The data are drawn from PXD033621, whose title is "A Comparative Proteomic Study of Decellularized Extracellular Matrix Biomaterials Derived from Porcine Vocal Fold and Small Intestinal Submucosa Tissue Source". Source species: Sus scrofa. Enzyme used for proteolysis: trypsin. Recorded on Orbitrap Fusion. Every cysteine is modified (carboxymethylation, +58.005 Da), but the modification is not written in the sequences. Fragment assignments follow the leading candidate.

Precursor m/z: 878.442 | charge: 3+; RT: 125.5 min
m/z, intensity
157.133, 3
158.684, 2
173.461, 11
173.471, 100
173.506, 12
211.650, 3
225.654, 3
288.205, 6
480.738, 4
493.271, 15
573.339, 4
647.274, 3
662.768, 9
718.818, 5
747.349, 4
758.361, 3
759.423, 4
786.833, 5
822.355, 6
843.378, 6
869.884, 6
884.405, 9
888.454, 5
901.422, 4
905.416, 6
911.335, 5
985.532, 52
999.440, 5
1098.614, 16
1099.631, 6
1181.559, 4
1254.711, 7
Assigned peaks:
m/z 288.21: y2 +IR
m/z 759.42: y7
m/z 985.53: y9 +PE
m/z 493.27: y9++
m/z 1098.61: y10 +L
m/z 1254.71: y12 +GV
m/z 573.34: b5
m/z 905.42: b8-NH3
Proposed peptide: QLFALSCTAEEQGVLPEDLSGVIR (strong)
Share of listed intensity explained: 33%
Bond coverage: 6 of 23
Precursor neutral mass: 2632.304 Da